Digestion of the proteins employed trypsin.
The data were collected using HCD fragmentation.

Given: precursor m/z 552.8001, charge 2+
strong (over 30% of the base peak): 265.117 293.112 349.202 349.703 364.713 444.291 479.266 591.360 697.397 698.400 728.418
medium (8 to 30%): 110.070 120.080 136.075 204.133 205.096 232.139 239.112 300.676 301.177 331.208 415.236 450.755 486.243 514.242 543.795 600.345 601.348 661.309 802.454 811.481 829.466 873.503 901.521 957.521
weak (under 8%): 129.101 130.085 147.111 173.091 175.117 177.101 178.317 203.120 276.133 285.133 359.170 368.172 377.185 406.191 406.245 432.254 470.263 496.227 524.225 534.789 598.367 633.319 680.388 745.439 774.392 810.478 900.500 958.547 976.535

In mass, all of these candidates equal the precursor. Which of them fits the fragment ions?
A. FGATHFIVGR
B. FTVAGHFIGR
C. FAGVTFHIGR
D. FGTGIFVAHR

The answer is A. Count of matched b and y ions: 19 for A, 4 for B, 7 for C and 6 for D.

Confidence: very high
Peak assignments:
175.117: y1
232.139: y2
331.208: y3
444.291: y4
591.360: y5
728.418: y6
364.713: y6²⁺
829.466: y7
415.236: y7²⁺
900.500: y8
450.755: y8²⁺
957.521: y9
479.266: y9²⁺
205.096: b2
276.133: b3
377.185: b4
514.242: b5
661.309: b6
774.392: b7
470.263: y9-H2O²⁺
359.170: b4-H2O
496.227: b5-H2O
177.101: a2
486.243: a5
543.795: prec-H2O²⁺
173.091: internal-AT
239.112: internal-TH
285.133: internal-HF
110.070: immonium H
120.080: immonium F